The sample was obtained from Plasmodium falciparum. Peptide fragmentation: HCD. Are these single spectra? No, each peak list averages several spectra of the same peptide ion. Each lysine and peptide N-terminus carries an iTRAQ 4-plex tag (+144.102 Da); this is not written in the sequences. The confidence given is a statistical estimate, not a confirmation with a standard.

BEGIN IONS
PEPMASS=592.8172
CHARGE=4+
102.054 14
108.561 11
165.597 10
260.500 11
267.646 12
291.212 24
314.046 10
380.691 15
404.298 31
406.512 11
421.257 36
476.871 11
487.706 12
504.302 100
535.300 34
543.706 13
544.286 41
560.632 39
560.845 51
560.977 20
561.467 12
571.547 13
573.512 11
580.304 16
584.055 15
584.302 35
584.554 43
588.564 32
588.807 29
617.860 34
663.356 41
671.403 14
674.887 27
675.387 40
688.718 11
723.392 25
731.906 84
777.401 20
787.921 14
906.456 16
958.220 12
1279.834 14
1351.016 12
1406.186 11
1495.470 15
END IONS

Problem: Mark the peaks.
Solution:
102.054 → imm(E)
291.212 → y1
404.298 → y2
421.257 → b2
504.302 → y6 2+
535.300 → b3
560.845 → y7 2+
588.564 → precursor-NH3 4+
588.807 → precursor-NH3 4+ M+1
617.860 → y8 2+
663.356 → b4
674.887 → y9 2+
675.387 → y9 2+ M+1
723.392 → y10-NH3 2+
731.906 → y10 2+
777.401 → b5
787.921 → y11-NH3 2+

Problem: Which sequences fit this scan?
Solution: YINQNENNNISKEDIK
Confidence in the match: 99%

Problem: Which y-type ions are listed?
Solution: y1, y2, y6, y7, y8, y9 and y10.

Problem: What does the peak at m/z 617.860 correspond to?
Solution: The ion observed at m/z 617.860 is y8 2+. It represents the last 8 residues (NISKEDIK), charge 2+.

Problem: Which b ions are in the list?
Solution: b2, b3, b4 and b5.